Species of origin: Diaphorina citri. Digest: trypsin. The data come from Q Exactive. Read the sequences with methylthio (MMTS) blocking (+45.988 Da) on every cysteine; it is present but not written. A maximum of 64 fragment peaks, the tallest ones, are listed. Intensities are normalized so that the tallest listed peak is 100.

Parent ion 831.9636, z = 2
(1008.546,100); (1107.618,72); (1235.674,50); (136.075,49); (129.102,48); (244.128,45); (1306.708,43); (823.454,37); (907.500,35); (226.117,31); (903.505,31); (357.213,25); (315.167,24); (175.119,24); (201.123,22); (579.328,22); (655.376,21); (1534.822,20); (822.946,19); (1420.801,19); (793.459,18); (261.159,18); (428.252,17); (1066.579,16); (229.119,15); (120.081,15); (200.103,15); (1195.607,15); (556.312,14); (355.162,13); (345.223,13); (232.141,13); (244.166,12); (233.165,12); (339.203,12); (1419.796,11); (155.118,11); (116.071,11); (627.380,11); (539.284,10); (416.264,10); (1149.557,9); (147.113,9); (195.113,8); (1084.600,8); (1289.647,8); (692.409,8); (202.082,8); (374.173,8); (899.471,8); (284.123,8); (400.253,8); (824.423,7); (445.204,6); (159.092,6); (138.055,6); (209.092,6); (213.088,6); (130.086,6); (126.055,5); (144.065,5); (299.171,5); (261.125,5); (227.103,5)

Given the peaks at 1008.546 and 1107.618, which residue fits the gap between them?
The spacing of 99.072 matches valine (V), whose residue mass is 99.068.

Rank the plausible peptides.
KDIAQVTNTIYALGR
Certainty: secure

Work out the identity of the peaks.
136.075 → Imm-Y
175.119 → y1
200.103 → internal AQ
201.123 → internal VT
226.117 → b2-H2O
227.103 → b2-NH3
229.119 → internal DI
232.141 → y2
244.128 → b2
299.171 → internal AQV
315.167 → internal VTN
339.203 → b3-H2O
345.223 → y3
357.213 → b3
400.253 → a4
416.264 → y4
428.252 → b4
539.284 → b5-NH3
556.312 → b5
579.328 → y5
627.380 → a6
655.376 → b6
692.409 → y6
793.459 → y7
823.454 → parent-NH3++
907.500 → y8
1008.546 → y9
1066.579 → b10-H2O
1084.600 → b10
1107.618 → y10
1235.674 → y11
1306.708 → y12
1419.796 → y13
1420.801 → y13 13C
1534.822 → y14

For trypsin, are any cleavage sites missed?
1, C-terminal to K1.

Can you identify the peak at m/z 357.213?
The peak at m/z 357.213 is assigned to b3, which represents the first 3 residues (KDI), charge 1+.

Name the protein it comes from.
Transgelin (LOC103518515, A0A1S3DH29), residues 106 to 120.

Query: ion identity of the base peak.
At m/z 1008.546 the ion is y9, which denotes the last 9 residues (TNTIYALGR), charge 1+.